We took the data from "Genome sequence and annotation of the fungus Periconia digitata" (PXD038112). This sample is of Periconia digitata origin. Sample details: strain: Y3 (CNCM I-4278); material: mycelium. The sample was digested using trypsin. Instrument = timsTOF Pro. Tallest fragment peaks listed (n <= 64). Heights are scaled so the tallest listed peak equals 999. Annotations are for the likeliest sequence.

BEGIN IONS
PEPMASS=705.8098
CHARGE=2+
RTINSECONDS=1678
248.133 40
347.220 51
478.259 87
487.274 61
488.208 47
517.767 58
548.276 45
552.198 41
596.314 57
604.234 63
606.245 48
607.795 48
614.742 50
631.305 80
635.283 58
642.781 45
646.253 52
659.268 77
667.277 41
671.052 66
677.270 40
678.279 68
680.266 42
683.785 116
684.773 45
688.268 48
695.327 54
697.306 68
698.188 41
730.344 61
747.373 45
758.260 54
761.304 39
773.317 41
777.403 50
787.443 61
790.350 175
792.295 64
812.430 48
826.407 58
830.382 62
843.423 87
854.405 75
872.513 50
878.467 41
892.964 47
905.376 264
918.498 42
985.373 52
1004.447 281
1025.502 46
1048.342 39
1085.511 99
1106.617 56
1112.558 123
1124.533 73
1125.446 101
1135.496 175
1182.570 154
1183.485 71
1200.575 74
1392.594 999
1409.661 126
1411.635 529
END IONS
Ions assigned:
y6	677.270
y7 +I	790.350
y8 +D	905.376
y9 +V	1004.447
y10 +M	1135.496
y6-H2O	659.268
y7-NH3	773.317
b5-NH3	604.234
b7-H2O	830.382
a2	248.133
precursor-NH3^2	697.306
Best match: QFMVDINDDADK (high)
Formula: C59H91N15O23S
Mass error: -5.8 ppm
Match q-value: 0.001
Taxon: Periconia digitata